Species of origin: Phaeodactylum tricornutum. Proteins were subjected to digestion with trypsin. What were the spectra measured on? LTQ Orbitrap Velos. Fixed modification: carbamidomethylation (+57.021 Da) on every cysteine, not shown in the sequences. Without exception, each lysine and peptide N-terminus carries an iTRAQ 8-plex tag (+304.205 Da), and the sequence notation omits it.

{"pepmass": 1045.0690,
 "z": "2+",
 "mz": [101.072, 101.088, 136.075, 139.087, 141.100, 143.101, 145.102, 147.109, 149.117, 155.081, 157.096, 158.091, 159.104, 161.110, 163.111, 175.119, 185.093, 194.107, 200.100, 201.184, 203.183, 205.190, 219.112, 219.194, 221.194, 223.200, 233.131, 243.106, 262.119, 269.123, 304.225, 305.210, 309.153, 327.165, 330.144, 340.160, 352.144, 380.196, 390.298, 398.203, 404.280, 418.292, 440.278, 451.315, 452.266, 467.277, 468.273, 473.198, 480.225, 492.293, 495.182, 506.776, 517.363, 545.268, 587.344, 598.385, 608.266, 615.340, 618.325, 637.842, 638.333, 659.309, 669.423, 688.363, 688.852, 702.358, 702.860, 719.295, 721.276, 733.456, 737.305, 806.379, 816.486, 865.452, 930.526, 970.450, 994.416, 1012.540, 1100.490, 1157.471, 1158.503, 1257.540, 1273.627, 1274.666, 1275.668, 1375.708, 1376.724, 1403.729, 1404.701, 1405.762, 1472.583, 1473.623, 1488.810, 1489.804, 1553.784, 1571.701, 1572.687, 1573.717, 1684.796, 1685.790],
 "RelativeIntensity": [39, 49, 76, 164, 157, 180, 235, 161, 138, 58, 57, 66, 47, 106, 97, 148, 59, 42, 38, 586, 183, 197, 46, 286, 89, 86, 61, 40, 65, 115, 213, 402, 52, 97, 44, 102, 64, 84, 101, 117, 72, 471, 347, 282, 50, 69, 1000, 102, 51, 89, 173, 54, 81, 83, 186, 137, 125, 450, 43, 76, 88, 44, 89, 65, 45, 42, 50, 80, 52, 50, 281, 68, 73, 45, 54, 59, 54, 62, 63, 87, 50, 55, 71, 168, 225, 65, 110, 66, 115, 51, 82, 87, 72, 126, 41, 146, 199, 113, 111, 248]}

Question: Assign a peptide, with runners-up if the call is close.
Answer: YFPTQAFNFAFK (firm)

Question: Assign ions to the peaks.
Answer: 136.08 imm Y, 305.21 whole tag, 309.15 int(PTQ-H2O), 327.17 int(PTQ), 398.20 int(PTQA), 440.28 a1, 451.32 y1, 468.27 b1, 545.27 int(PTQAF), 587.34 a2, 598.39 y2, 615.34 b2, 659.31 int(PTQAFN), 669.42 y3, 816.49 y4, 930.53 y5, 1012.54 b6, 1273.63 b8

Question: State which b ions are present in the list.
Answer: b1, b2, b6 and b8.